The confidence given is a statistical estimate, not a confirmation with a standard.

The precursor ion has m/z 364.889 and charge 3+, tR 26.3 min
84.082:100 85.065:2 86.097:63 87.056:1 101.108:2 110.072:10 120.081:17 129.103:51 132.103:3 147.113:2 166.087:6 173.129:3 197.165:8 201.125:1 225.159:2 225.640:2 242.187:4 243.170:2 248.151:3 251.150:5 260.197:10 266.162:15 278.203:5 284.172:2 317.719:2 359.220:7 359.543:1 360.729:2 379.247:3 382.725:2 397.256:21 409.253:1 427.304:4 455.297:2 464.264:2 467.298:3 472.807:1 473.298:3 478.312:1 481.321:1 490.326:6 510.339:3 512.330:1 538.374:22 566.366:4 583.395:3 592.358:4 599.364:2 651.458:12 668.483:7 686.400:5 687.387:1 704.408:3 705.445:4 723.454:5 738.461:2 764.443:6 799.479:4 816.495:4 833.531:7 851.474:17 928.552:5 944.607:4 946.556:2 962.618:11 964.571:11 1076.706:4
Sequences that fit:
  KLSSVRQKF: 99%
Mods: none; Calculated mass: 1091.6451 Da; Share of listed intensity explained: 42%; Bonds covered: 4 of 8; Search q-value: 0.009; Source protein: Transcriptional adapter 1 (TADA1, Q96BN2); Position in protein: 101-109; Protein's organism: Homo sapiens; Neutral mass: 1091.645 Da; Order not shown by the fragments: K1-L2, S4-Q7
Peak identities:
| m/z | ion |
|---|---|
| 166.087 | y1 |
| 764.443 | y6 |
| 382.725 | y6^2 |
| 851.474 | y7 |
| 242.187 | b2 |
| 799.479 | b7 |
| 946.556 | y8-H2O |
| 225.159 | b2-NH3 |
| 101.108 | a1 |
| 512.330 | int. VRQK |
| 84.082 | Imm-K-NH3 |
| 86.097 | Imm-L/I |
| 120.081 | Imm-F |
Apparently also in the isolation window: KLKNVIHKI, charge 3, m/z 364.91; its peaks: y1 132.103, y2 260.197, y3 397.256, y4 510.339, b5 583.395, y6 723.454

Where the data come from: Material from Homo sapiens was analysed. Sample details: extract: MHC class I immunoprecipitated peptides. Was there a digestion step? No, the peptides were measured without protease treatment. Spectra from orbitrap.